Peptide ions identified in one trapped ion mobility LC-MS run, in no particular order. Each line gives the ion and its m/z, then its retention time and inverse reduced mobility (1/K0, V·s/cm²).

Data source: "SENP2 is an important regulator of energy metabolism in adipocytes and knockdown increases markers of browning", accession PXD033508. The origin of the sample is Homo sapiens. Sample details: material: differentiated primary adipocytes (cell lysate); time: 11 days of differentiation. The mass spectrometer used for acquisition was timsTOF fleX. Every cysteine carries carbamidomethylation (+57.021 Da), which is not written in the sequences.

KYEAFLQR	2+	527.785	13.7	0.848
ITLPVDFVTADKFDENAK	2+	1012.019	54.2	1.192
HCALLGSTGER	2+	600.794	6.6	0.888
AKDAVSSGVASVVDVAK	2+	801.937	28.2	1.037
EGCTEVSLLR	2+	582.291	23.8	0.882
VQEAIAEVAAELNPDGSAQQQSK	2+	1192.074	50.6	1.249